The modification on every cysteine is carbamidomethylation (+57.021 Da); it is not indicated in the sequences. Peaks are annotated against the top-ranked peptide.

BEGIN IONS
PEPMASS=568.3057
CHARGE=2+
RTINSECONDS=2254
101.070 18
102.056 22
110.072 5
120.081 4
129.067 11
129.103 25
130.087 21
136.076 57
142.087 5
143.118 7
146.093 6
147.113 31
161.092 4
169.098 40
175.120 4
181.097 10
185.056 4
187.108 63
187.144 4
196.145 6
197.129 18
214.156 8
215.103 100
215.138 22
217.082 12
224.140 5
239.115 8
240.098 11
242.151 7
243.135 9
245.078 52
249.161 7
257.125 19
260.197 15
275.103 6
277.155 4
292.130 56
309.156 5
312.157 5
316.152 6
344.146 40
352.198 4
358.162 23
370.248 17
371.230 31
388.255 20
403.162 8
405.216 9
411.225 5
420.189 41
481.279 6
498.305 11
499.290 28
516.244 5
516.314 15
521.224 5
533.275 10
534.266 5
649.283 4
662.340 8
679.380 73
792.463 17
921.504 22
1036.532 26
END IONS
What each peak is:
147.113 y1+
260.197 y2+
388.255 y3+
516.314 y4+
679.380 y5+
792.463 y6+
921.504 y7+
1036.532 y8+
215.103 b2+
344.146 b3+
129.103 y1-H2O+
130.087 y1-NH3+
370.248 y3-H2O+
371.230 y3-NH3+
498.305 y4-H2O+
499.290 y4-NH3+
187.108 a2+
316.152 a3+
214.156 QI-CO internal
215.138 EI-CO internal
217.082 DE-CO internal
242.151 QI internal
243.135 EI internal
245.078 DE internal
249.161 IY-CO internal
257.125 QQ internal
277.155 IY internal
292.130 YQ internal
358.162 DEI internal
405.216 IYQ internal
420.189 YQQ internal
521.224 DEIY internal
533.275 IYQQ internal
101.070 imm. Q
102.056 imm. E
136.076 imm. Y
Possible identities:
- VDEIYQQIK, probability 0.99
Modified residues: none | Molecular formula: C51H82N12O17 | Precursor error: +4.2 ppm | Bond coverage: 8 of 8 | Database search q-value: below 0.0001 | From protein: ABC transporter substrate-binding protein PnrA-like domain-containing protein (HMPREF9195_00118, A0AA87THL6) | Protein positions: 340-348 | Order taken from the database: none

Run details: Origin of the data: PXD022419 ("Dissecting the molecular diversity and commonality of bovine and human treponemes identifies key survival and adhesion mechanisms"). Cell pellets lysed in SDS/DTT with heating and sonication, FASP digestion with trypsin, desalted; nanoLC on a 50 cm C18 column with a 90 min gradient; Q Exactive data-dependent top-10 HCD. Sample conditions: material: cell pellet. Digestion enzyme: trypsin. Measured on Q Exactive.